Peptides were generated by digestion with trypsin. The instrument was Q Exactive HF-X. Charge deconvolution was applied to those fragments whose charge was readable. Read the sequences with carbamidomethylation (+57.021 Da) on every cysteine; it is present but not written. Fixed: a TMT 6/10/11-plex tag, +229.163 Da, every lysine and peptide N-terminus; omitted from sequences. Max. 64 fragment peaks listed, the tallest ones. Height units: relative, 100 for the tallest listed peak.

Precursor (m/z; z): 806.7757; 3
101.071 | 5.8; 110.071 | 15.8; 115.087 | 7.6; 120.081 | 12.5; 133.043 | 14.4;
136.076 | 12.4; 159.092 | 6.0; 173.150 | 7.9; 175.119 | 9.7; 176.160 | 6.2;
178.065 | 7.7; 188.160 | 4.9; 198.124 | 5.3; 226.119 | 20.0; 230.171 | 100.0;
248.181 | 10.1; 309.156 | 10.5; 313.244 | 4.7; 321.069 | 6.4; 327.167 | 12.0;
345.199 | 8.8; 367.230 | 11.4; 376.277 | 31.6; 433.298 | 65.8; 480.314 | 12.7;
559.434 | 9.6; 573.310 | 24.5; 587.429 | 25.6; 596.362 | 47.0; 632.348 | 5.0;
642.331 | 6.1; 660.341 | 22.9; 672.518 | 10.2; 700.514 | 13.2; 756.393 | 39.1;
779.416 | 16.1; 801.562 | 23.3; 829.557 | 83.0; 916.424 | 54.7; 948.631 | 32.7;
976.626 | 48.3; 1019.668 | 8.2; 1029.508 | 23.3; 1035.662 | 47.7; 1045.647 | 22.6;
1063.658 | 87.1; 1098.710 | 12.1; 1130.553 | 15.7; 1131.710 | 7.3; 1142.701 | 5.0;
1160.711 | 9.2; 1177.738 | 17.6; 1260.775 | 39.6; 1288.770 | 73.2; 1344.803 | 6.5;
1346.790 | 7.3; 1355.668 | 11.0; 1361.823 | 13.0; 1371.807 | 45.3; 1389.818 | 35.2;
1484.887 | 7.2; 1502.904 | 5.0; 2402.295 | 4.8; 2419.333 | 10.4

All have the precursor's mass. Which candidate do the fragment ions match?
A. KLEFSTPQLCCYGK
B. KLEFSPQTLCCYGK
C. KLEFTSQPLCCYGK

B: KLEFSPQTLCCYGK. Matching b and y ions: 14 for A, 17 for B and 12 for C.

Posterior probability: 99%
Peak labels: 101.071 = immonium Q | 120.081 = immonium F | 133.043 = immonium C(cam) | 136.076 = immonium Y | 198.124 = int. PQ-CO | 226.119 = int. PQ | 230.171 = cleaved tag | 309.156 = int. PQT-H2O | 321.069 = int. CC | 327.167 = int. PQT | 376.277 = y1 | 433.298 = y2 | 559.434 = a1 | 587.429 = b1 | 596.362 = y3 | 672.518 = a2 | 700.514 = b2 | 756.393 = y4 | 801.562 = a3 | 829.557 = b3 | 916.424 = y5 | 948.631 = a4 | 976.626 = b4 | 1029.508 = y6 | 1035.662 = a5 | 1045.647 = b5-H2O | 1063.658 = b5 | 1130.553 = y7 | 1142.701 = b6-H2O | 1160.711 = b6 | 1260.775 = a7 | 1288.770 = b7 | 1355.668 = y9 | 1361.823 = a8 | 1371.807 = b8-H2O | 1389.818 = b8 | 1484.887 = b9-H2O | 1502.904 = b9